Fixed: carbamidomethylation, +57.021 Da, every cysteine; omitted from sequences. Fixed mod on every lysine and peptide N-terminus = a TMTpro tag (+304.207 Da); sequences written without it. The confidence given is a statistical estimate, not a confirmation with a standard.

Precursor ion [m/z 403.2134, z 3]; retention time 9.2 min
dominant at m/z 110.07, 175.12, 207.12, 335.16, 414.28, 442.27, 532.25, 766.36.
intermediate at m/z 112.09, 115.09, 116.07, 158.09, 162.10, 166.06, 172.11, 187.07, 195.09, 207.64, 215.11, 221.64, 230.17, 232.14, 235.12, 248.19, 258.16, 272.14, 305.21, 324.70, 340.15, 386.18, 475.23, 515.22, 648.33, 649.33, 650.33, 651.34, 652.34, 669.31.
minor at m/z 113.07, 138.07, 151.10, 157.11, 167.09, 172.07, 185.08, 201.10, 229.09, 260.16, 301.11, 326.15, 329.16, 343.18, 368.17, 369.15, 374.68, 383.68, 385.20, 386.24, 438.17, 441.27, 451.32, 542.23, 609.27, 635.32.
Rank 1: HPHGGGEGR (prob. 0.99)
Modified residues: only the fixed ones; Formula: C44[13C]7H79N17[15N]2O15; Calculated mass: 1206.6179 Da; Intensity explained: 71%; Bonds covered: 6 of 8; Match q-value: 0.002; Precursor neutral mass: 1206.618 Da
Peak labels:
110.07 → imm H
112.09 → imm R-NH3
157.11 → y(1)-H2O
158.09 → y(1)-NH3
167.09 → int(HG-CO)
172.07 → int(GGG)
175.12 → y(1)
187.07 → int(GE)
195.09 → int(HG)
207.12 → int(PH-CO)
215.11 → y(2)-NH3
221.64 → b(1)++
232.14 → y(2)
235.12 → int(PH)
301.11 → int(GGGE)
305.21 → intact tag
326.15 → y(7)-H2O++
335.16 → y(7)++
343.18 → y(3)-H2O
374.68 → y(8)-H2O++
383.68 → y(8)++
414.28 → a(1)
442.27 → b(1)
475.23 → y(5)
515.22 → y(6)-NH3
532.25 → y(6)
669.31 → y(7)
766.36 → y(8)

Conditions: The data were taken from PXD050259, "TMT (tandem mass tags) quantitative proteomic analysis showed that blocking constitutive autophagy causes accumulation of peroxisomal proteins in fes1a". The specimen is from Arabidopsis thaliana. Recorded for this sample: material: seedlings; medium: MS solid medium. Digested with trypsin. Recorded with HCD fragmentation (instrument: Q Exactive HF).